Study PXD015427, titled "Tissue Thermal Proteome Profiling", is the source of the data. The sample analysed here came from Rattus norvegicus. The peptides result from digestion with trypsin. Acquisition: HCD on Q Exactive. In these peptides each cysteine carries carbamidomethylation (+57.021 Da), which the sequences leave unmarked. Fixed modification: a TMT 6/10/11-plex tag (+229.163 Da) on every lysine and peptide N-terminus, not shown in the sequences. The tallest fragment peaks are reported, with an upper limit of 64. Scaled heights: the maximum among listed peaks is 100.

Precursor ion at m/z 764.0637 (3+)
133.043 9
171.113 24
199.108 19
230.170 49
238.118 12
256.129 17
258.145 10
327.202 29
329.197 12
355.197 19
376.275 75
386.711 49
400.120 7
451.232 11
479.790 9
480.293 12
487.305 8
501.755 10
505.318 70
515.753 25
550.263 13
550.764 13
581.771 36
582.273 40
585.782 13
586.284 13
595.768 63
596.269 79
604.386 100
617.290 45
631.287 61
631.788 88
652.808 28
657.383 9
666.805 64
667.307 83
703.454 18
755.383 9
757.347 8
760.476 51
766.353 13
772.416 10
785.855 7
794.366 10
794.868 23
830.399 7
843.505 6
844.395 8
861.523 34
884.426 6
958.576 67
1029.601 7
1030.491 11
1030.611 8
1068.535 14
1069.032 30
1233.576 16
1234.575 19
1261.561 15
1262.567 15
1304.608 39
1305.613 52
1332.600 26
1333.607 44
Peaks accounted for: 376.28 = y1+ +K | 505.32 = y2+ +E | 604.39 = y3+ +V | 703.45 = y4+ +V | 760.48 = y5+ +G | 861.52 = y6+ +T | 958.58 = y7+ +P | 479.79 = y7++ | 657.38 = b4+ | 329.20 = b4++ | 772.42 = b5+ +D | 386.71 = b5++ | 451.23 = b6++ +E | 1030.49 = b7+ +E | 515.75 = b7++ | 595.77 = b8++ +C | 1261.56 = b9+ +A | 631.29 = b9++ | 1332.60 = b10+ +A | 666.81 = b10++ | 794.37 = b13++ +PTG | 487.31 = y2-H2O+ | 843.51 = y6-H2O+ | 755.38 = b5-NH3+ | 884.43 = b6-NH3+ | 757.35 = b12-NH3++ | 785.86 = b13-NH3++ | 1233.58 = a9+ | 1304.61 = a10+ | 171.11 = internal-PT-CO | 199.11 = internal-PT | 238.12 = internal-PTG-H2O | 256.13 = internal-PTG | 258.15 = internal-TGV | 355.20 = internal-PTGV | 133.04 = imm. C(cam) | 230.17 = whole tag | 596.27 = b8++ M+1 | 631.79 = b9++ M+1 | 667.31 = b10++ M+1 | 1234.58 = a9+ M+1 | 1262.57 = b9+ M+1 | 1305.61 = a10+ M+1
Matches:
1. GVRDDEECAAPTGVVEK	almost certain, 99%
Formula: C90[13C]8H162N24[15N]2O34S
Precursor mass error: +0.7 ppm
Intensity explained: 77%
Protein: Similar to novel protein (RGD1559575, F1LVT9)
Location: 503-519
Taxon: Rattus norvegicus
Precursor neutral mass: 2289.169 Da
Order not shown by the fragments: G1-D4